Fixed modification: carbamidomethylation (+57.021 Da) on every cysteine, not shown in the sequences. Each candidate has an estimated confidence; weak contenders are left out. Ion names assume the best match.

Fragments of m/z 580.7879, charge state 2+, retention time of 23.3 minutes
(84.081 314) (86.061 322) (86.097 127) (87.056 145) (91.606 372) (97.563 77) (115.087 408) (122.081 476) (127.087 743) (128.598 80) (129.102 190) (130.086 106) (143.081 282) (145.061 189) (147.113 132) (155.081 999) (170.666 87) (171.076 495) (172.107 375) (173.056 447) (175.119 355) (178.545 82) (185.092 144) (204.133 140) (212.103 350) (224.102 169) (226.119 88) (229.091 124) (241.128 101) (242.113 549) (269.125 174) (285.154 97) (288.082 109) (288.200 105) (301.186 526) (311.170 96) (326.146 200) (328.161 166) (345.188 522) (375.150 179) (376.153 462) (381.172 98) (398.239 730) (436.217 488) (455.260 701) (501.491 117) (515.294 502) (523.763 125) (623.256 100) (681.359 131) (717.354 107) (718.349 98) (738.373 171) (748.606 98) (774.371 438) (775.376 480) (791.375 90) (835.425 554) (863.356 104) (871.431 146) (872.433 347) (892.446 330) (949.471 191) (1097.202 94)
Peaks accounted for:
147.11: y(1)
204.13: y(2)
301.19: y(3)
398.24: y(4)
455.26: y(5)
681.36: y(7)
738.37: y(8)
835.43: y(9)
892.45: y(10)
949.47: y(11)
523.76: y(12)(2+)
212.10: b(3)
269.13: b(4)
326.15: b(5)
129.10: y(1)-H2O
130.09: y(1)-NH3
87.06: a(2)
241.13: a(4)
84.08: immonium K-NH3
Call: GGPGGPGPQ[Deamidated]GPPGK, probability 0.98
Chemical formula: C50H77N15O17
Calculated monoisotopic mass: 1159.5622 Da
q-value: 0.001
From protein: Collagen alpha-1(III) chain (COL3A1, P02461)
Organism: Homo sapiens
Order taken from the database: P8-Q9

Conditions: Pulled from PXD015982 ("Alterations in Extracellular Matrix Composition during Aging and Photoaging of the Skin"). Source species: Homo sapiens. Recorded for this sample: material: skin, forearm (sun-exposed); extract: insoluble ECM fraction (CNBr digest). The digestion used trypsin. Instrument used: LTQ Orbitrap Velos. Fragmentation used: HCD.